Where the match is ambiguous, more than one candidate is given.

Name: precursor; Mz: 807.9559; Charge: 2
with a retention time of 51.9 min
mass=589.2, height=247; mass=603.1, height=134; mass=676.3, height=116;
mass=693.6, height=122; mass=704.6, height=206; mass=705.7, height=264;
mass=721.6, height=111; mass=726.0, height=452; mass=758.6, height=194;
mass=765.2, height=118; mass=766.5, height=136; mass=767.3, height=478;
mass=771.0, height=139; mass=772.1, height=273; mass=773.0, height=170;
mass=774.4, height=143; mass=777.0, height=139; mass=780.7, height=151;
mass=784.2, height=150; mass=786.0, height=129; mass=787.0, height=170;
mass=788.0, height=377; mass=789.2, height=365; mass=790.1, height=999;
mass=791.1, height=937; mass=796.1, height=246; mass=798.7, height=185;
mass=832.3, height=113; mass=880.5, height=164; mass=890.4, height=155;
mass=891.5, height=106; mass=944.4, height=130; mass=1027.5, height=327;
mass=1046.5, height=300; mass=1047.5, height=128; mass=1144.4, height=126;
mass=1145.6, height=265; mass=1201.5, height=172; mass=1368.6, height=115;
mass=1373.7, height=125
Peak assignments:
y10 1046.5
y11 1145.6
y6 704.6
y8 890.4
y10 iso1 1047.5
y13 1373.7
y8 iso1 891.5
Proposed peptides:
#1 LKDIVGVADTSLEVR	99%
Mods: none
Chemical formula: C70H123N19O24
Monoisotopic mass: 1613.8988 Da
Error: -1.0 ppm
Bond coverage: 5 of 14
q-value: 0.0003

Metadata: Proteolysis was carried out with trypsin. Fragmentation mode: CID. Fragments were measured at unit resolution, so match them within 0.5 m/z.